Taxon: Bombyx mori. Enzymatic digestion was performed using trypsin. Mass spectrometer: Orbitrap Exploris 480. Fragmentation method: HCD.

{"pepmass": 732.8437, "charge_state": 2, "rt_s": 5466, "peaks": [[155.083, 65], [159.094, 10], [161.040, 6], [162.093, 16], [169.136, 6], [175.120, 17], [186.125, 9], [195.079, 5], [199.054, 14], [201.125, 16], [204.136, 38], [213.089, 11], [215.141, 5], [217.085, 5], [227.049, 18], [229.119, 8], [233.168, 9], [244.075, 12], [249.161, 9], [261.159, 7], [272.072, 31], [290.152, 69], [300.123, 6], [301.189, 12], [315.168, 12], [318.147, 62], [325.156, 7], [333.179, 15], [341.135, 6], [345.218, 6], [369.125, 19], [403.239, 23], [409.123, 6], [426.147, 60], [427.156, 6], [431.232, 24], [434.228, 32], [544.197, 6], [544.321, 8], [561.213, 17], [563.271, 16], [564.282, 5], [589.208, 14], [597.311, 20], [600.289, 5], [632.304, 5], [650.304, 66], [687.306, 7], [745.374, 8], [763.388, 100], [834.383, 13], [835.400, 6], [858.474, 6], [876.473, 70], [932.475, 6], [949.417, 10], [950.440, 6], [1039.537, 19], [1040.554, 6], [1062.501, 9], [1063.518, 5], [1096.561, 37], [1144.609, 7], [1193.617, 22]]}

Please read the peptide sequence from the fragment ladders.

Precursor: m/z 732.8437; charge: 2+; neutral mass: 1463.673 Da.

y series, read from the C-terminus, beginning at water plus a proton (19.018):
y2 204.136: +185.118 = a mass that would fit G + K
y3 333.179: +129.043 = E
y4 434.228: +101.049 = T
y5 563.271: +129.043 = E
y6 650.304: +87.033 = S
y7 763.388: +113.084 = L/I
y8 876.473: +113.085 = L/I
y9 1039.537: +163.064 = Y
y10 1096.561: +57.024 = G
y11 1193.617: +97.056 = P
From the end of the y ladder to the whole peptide (MH+): 271.06 = an unresolved gap

b ions: N-terminus first, starting mass one proton (1.007):
b 272.072: +271.065 = an unresolved gap
b 369.125: +97.053 = P
b 426.147: +57.022 = G
b 589.208: +163.061 = Y

That gives <271.065>PGYLLSETE<185.118>; these steps do not settle the rest. Read L as L or I.

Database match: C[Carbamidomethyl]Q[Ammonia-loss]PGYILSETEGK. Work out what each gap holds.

- C[Carbamidomethyl]Q[Ammonia-loss]: calculated 271.063, observed 271.065
- GK: calculated 185.116, observed 185.118
Calculated mass 1463.660 Da; observed 1463.673 Da.

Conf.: 90%
What each peak is:
y2: 204.136
y3: 333.179
y4: 434.228
y5: 563.271
y6: 650.304
y7: 763.388
y8: 876.473
y9: 1039.537
y10: 1096.561
y11: 1193.617
y11^2: 597.311
b2: 272.072
b3: 369.125
b4: 426.147
b5: 589.208
y2-H2O: 186.125
y3-H2O: 315.168
y7-H2O: 745.374
b4-NH3: 409.123
a2: 244.075
a5: 561.213
int(PG): 155.083
int(LS): 201.125
int(SE): 217.085
int(PGY): 318.147
int(PGYI): 431.232